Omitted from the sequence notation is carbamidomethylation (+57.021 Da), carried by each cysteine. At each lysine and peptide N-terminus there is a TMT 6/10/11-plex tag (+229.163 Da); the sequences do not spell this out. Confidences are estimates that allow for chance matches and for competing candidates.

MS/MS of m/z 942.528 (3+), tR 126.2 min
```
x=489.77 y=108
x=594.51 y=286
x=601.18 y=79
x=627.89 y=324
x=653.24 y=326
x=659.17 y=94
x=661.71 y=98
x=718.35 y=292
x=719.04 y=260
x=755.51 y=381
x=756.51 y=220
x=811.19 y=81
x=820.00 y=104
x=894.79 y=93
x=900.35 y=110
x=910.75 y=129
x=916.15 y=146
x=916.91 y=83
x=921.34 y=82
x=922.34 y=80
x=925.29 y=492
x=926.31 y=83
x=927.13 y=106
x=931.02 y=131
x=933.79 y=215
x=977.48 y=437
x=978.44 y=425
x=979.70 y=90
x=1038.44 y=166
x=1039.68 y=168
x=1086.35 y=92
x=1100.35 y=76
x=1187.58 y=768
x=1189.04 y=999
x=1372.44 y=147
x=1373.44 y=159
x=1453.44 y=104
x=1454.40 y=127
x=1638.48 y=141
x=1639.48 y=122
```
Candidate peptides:
1. GVLQQPSVNTSIGQPLPSTQLYLR - 90%
Modified residues: only the fixed ones
Molecular formula: C123[13C]4H210N33[15N]O38
Matched intensity: 44%
Source protein: Zinc finger and BTB domain-containing protein 20 (Zbtb20, Q8K0L9)
Species: Mus musculus
Precursor neutral mass: 2824.562 Da
Matched peaks:
594.51,y10++
718.35,b12-H2O++
755.51,b5+
756.51,b5+ M+1
820.00,b14++
894.79,y16++
916.15,b16-H2O++
921.34,b7-H2O+
925.29,b16++
977.48,y8+
1038.44,b8+
1100.35,y20++
1187.58,y10+
1372.44,y12+

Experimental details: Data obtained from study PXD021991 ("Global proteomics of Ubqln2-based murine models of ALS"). The study covers Homo sapiens and Mus musculus. The sample: material: hippocampus; tmt channels: Ubqln2 knockout and wild type littermates mixed; method: TMT10-plex SPS-MS3, Orbitrap Fusion; fraction: 1. Cleavage enzyme: trypsin. Spectra were acquired by CID fragmentation. The fragment scans are low resolution (about ±0.5 m/z).